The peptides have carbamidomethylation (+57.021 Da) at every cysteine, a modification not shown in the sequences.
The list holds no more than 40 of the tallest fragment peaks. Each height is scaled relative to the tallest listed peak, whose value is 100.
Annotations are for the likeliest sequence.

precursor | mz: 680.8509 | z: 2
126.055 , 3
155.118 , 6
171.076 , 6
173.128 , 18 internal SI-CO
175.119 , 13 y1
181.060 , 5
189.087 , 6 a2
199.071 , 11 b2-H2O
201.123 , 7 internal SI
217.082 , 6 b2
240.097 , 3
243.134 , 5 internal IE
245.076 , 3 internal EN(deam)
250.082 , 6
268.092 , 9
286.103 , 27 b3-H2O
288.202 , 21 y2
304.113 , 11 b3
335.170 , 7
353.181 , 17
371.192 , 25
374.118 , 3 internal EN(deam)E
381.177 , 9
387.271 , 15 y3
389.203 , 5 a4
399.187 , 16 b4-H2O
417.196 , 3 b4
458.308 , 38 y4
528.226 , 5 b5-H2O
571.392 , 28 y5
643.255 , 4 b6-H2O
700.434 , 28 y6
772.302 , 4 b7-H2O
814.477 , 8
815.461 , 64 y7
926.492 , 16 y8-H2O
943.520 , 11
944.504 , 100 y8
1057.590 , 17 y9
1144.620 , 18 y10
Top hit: ESSIEN(deam)EIAVLR
Conf.: confident
Other contenders: none
Elemental formula: C57H97N15O23
Monoisotopic mass: 1359.6882 Da
Precursor error: -0.7 ppm
Bond coverage: 10 of 11
Protein's organism: Homo sapiens

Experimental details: Source organism: Homo sapiens. The digest was prepared with trypsin. These are HCD spectra.